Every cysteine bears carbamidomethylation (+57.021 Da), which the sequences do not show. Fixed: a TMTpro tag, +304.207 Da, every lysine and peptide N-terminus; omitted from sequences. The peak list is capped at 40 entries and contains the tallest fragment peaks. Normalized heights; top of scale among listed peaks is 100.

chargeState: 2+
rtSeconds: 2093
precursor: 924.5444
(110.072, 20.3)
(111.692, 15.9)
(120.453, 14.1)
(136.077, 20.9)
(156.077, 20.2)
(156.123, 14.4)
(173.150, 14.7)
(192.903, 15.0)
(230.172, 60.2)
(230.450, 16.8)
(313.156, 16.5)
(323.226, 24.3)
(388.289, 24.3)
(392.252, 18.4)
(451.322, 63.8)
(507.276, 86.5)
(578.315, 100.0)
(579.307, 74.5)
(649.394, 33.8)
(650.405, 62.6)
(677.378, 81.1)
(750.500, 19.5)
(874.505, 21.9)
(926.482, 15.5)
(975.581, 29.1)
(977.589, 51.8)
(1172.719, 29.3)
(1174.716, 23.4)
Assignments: {"392.252": "b1", "451.322": "y1", "507.276": "b2", "578.315": "b3", "677.378": "b4", "975.581": "y6"}
Candidate: SDAVPVPEVAQK
ID confidence: very high
Calculated monoisotopic mass: 1847.0650 Da
Precursor error: +5.0 ppm
Intensity explained: 38%
Cleavages seen: 6 of 11
Protein match: Neurabin-1 (Ppp1r9a, H3BJD6)
Neutral mass: 1847.074 Da
Order not shown by the fragments: P5-V6, P7-Q11

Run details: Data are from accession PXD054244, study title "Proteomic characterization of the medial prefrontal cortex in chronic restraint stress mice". Species of origin: Mus musculus. Enzyme: trypsin. The measurements were made on Orbitrap Fusion Lumos.